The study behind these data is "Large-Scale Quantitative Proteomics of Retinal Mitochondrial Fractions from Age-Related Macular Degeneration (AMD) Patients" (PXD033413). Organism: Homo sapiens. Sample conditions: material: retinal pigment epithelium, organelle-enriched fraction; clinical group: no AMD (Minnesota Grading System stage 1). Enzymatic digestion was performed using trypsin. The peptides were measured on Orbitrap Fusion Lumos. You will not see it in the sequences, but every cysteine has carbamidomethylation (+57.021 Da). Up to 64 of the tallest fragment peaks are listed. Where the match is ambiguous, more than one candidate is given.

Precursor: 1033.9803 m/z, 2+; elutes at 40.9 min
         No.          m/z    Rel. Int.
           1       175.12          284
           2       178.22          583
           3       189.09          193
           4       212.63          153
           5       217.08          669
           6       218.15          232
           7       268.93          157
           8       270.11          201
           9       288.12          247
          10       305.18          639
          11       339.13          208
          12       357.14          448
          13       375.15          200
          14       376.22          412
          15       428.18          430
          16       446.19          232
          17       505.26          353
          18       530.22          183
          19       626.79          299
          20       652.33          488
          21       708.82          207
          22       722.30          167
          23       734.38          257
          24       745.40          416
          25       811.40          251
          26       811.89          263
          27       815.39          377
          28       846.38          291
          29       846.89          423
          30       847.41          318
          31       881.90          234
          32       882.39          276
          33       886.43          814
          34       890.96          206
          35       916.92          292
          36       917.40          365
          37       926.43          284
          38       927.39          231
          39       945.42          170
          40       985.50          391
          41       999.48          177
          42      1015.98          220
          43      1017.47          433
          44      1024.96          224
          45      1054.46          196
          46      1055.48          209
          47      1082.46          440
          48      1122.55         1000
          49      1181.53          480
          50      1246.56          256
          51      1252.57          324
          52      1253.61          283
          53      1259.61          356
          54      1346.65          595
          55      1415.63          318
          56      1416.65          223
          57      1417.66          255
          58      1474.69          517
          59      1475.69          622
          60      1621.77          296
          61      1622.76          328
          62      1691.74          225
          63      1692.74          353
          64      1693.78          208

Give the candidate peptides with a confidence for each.
SEASAFGASHHVAYFEASAK (prob. 99%)

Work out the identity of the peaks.
y(10) 1122.55
y(8) 886.43
b(2) 217.08
y(3) 305.18
y(14) iso1 1475.69
y(12) 1346.65
y(14) 1474.69
y(6) 652.33
b(12) 1181.53
b(4)-H2O 357.14
b(11) 1082.46
b(5)-H2O 428.18
b(16)^2 iso1 846.89
y(4) 376.22
y(9) 985.50
y(7) 815.39
y(11) 1259.61
b(16) iso1 1692.74
y(5) 505.26
y(15) iso1 1622.76
b(13) 1252.57
b(14) 1415.63
b(13)^2 626.79
y(15) 1621.77
y(18)-H2O^2 916.92
b(16)^2 846.38
y(15)^2 811.40
b(3) 288.12
b(17)^2 881.90
y(2) 218.15
b(5) 446.19
b(10)-H2O 927.39
b(16) 1691.74
precursor-H2O^2 1024.96
b(3)-H2O 270.11
b(4) 375.15
a(11) 1054.46
a(2) 189.09
b(10) 945.42

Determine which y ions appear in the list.
y2, y3, y4, y5, y6, y7, y8, y9, y10, y11, y12, y14 and y15.

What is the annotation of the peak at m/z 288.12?
Peak at m/z 288.12, assigned b(3): the first 3 residues (SEA), charge 1+.